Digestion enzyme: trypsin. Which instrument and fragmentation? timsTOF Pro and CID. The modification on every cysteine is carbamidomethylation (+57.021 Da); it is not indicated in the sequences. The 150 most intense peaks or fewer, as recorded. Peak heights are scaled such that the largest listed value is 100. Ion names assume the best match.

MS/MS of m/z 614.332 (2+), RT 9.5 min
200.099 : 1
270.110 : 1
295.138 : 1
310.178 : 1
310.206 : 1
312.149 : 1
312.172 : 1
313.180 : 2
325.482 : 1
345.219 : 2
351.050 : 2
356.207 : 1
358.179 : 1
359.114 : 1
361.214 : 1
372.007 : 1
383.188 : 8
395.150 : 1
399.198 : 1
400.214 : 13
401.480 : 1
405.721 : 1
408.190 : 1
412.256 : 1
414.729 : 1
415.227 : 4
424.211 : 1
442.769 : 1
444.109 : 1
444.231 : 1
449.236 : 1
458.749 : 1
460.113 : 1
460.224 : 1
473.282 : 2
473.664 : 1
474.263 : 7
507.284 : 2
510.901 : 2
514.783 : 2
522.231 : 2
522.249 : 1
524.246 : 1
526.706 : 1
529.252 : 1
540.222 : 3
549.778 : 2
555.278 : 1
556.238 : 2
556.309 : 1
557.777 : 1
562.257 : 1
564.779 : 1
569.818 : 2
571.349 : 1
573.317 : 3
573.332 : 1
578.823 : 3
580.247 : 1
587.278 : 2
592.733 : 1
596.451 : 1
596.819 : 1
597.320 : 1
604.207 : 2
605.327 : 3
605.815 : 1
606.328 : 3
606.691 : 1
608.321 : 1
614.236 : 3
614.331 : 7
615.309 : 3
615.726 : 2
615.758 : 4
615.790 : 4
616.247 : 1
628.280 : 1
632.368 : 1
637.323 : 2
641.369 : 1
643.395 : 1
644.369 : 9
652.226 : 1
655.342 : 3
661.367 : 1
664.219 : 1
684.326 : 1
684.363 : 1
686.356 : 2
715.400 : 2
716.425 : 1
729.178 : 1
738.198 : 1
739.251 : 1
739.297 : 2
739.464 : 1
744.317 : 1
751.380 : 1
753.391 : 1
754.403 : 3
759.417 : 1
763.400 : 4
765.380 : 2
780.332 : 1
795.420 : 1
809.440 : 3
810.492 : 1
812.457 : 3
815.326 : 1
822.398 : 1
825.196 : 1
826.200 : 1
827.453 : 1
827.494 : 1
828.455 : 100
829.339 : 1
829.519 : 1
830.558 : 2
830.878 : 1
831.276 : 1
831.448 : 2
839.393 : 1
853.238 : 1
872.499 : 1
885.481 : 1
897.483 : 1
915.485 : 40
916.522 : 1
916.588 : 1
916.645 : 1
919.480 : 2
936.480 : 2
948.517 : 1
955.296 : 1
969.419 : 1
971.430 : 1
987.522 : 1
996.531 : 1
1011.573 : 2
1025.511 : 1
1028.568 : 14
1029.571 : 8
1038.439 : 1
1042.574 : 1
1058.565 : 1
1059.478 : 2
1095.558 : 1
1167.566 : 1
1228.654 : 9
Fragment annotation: b2 (200.099), b3 (313.180), y3 (345.219), b4-NH3 (383.188), b4 (400.214), y8-H2O++ (405.721), y8++ (414.729), y9-H2O++ (449.236), y4 (474.263), y10++ (514.783), y5-NH3 (556.309), y11-H2O++ (569.818), y5 (573.332), y11++ (578.823), internal P(+15.99)AAVEI (597.320), parent-H2O++ (605.327), parent-NH3++ (605.815), parent++ (614.331), b7-H2O (637.323), y6 (644.369), b7 (655.342), y7 (715.400), b8 (754.403), y8 (828.455), y9-H2O (897.483), y9 (915.485), b10 (996.531), y10 (1028.568), y10 isotope (1029.571)
Call: AQLSP(+15.99)AAVEIGR (confidence 0.90)
Mods: oxidation on P5
Theoretical neutral mass: 1226.6619 Da
Bonds covered: 10 of 11
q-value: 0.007